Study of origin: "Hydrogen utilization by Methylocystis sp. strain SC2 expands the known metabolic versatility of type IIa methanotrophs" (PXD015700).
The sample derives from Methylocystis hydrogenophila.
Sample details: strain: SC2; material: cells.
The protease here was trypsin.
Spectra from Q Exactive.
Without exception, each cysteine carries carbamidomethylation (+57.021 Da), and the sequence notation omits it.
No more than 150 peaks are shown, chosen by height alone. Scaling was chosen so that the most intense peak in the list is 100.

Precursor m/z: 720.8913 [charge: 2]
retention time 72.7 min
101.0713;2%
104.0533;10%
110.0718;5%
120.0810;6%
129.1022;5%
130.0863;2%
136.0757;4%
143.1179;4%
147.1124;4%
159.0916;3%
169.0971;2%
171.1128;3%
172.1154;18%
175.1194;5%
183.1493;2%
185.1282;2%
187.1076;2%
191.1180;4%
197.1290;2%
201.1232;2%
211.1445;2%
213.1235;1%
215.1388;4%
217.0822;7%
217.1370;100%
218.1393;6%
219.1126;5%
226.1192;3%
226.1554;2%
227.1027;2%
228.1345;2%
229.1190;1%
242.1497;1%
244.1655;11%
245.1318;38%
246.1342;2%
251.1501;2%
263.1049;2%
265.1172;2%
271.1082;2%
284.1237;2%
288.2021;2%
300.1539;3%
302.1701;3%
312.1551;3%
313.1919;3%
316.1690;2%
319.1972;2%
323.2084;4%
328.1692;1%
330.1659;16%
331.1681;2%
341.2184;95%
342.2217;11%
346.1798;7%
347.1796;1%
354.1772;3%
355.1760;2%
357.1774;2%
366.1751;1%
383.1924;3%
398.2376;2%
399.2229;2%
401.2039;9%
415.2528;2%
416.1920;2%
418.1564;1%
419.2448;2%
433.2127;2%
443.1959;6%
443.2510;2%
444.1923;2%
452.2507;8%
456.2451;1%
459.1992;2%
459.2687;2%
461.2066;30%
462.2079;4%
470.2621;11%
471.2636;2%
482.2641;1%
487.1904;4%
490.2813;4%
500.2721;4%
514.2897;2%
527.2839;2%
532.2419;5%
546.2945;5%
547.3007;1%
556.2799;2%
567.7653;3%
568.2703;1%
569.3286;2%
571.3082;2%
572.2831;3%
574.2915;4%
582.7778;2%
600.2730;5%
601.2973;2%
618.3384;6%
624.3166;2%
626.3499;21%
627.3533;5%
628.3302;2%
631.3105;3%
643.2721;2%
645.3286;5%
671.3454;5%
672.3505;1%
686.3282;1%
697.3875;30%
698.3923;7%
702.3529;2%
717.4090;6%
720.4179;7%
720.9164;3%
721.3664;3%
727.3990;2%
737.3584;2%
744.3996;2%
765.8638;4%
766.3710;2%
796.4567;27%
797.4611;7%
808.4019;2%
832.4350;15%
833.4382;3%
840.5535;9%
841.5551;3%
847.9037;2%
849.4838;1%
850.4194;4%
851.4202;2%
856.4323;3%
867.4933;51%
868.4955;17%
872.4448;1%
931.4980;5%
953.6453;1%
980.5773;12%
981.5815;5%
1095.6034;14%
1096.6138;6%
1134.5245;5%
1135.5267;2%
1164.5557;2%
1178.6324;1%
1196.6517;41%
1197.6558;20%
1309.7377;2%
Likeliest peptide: MITDIAVAGVEPPK - 99%
Mods: none
Molecular formula: C64H109N15O20S
Calculated monoisotopic mass: 1439.7694 Da
Matched intensity: 73%
Bond coverage: 13 of 13
From protein: Parvulin-like PPIase (F7D13_15210, A0ABX6EKK5)
Protein positions: 166-179
Order not fixed by the main ion series: none
Assigned peaks:
| m/z | ion |
|---|---|
| 104.0533 | immonium M |
| 129.1022 | y_1-18 |
| 130.0863 | y_1-17 |
| 143.1179 | int(AV-28) |
| 147.1124 | y_1 |
| 171.1128 | int(AV) |
| 185.1282 | int(IA) |
| 197.1290 | int(IT-18) |
| 201.1232 | int(DI-28) |
| 215.1388 | int(IT) |
| 217.0822 | int(TD) |
| 217.1370 | a_2 |
| 218.1393 | a_2 iso1 |
| 226.1554 | y_2-18 |
| 227.1027 | int(EP) |
| 228.1345 | int(VAG) |
| 229.1190 | int(DI) |
| 242.1497 | int(AVA) |
| 244.1655 | y_2 |
| 245.1318 | b_2 |
| 246.1342 | b_2 iso1 |
| 300.1539 | int(DIA) |
| 312.1551 | int(ITD-18) |
| 323.2084 | y_3-18 |
| 328.1692 | b_3-18 |
| 330.1659 | int(ITD) |
| 331.1681 | int(ITD) iso1 |
| 341.2184 | y_3 |
| 342.2217 | y_3 iso1 |
| 346.1798 | b_3 |
| 347.1796 | b_3 iso1 |
| 357.1774 | int(AGVE) |
| 383.1924 | int(GVEP) |
| 399.2229 | int(DIAV) |
| 401.2039 | int(TDIA) |
| 433.2127 | a_4 |
| 443.1959 | b_4-18 |
| 443.2510 | int(ITDI) |
| 452.2507 | y_4-18 |
| 461.2066 | b_4 |
| 462.2079 | b_4 iso1 |
| 470.2621 | y_4 |
| 471.2636 | y_4 iso1 |
| 546.2945 | a_5 |
| 547.3007 | a_5 iso1 |
| 556.2799 | b_5-18 |
| 569.3286 | y_5 |
| 574.2915 | b_5 |
| 626.3499 | y_6 |
| 627.3533 | y_6 iso1 |
| 645.3286 | b_6 |
| 697.3875 | y_7 |
| 698.3923 | y_7 iso1 |
| 744.3996 | b_7 |
| 796.4567 | y_8 |
| 797.4611 | y_8 iso1 |
| 849.4838 | y_9-18 |
| 867.4933 | y_9 |
| 868.4955 | y_9 iso1 |
| 980.5773 | y_10 |
| 981.5815 | y_10 iso1 |
| 1095.6034 | y_11 |
| 1096.6138 | y_11 iso1 |
| 1178.6324 | y_12-18 |
| 1196.6517 | y_12 |
| 1197.6558 | y_12 iso1 |
| 1309.7377 | y_13 |